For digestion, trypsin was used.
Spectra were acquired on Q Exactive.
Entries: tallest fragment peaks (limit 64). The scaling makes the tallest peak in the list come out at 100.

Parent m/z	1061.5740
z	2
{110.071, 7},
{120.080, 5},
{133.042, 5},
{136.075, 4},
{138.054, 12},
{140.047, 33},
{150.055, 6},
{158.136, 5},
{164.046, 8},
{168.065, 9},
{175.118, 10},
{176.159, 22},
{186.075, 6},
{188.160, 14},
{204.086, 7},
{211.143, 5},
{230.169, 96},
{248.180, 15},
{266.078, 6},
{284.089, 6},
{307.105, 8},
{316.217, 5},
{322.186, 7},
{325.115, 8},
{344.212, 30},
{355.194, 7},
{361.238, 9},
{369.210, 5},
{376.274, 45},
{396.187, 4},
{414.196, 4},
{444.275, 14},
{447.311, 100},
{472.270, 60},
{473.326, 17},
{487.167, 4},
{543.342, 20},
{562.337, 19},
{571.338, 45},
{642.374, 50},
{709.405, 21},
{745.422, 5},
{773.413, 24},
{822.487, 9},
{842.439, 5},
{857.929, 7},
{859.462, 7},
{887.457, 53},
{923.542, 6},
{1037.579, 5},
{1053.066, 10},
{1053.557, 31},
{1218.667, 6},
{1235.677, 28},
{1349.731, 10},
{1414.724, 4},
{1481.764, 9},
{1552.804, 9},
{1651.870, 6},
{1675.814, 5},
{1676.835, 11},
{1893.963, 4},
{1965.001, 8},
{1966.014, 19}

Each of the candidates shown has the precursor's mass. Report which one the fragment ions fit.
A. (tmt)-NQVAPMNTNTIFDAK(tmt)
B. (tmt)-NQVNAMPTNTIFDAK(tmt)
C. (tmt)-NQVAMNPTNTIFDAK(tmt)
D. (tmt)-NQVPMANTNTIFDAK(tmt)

Answer: C ((tmt)-NQVAMNPTNTIFDAK(tmt)).

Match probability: 99%
Peaks accounted for:
376.274	y1
447.311	y2
562.337	y3
709.405	y4
822.487	y5
923.542	y6
1037.579	y7
1235.677	y9
1349.731	y10
344.212	b1
472.270	b2
571.338	b3
642.374	b4
773.413	b5
887.457	b6
1675.814	b13
316.217	a1
444.275	a2
543.342	a3
745.422	a5
859.462	a6
414.196	PTNT internal
120.080	immonium F
230.169	intact tag